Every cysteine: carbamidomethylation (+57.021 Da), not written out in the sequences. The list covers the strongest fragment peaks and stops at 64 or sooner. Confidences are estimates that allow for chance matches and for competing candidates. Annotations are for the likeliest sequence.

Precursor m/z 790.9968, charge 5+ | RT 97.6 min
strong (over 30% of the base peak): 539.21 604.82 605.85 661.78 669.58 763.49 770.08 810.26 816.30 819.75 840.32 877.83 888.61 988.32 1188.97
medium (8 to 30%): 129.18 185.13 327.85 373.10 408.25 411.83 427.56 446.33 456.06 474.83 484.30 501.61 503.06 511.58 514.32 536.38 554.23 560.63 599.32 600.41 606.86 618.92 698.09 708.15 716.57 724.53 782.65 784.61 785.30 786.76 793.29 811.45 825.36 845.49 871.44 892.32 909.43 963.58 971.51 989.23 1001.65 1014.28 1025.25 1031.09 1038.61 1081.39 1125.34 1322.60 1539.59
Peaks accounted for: 411.83 [b8 2+]; 539.21 [b5]; 604.82 [b12 2+]; 661.78 [b13 2+]; 763.49 [y7]; 770.08 [y14 2+]; 816.30 [y23 3+]; 819.75 [y15 2+]; 877.83 [y25 3+]; 892.32 [b9-NH3]; 909.43 [b9]; 1001.65 [y9]
Peptide: HGNTEPADSLDALLAASDVVSLHVPETPLTHGLMSAER (90%)
Mods: none; Precursor mass error: -0.1 ppm; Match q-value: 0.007

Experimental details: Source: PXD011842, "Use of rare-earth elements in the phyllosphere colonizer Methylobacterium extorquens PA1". The sample was taken from Methylorubrum extorquens PA1. Experimental condition: strain: PA1; material: bacterial cells. The peptides result from digestion with trypsin. Precursors were fragmented using HCD; instrument: Orbitrap Fusion. Expect fragment mass errors of up to 0.5 m/z.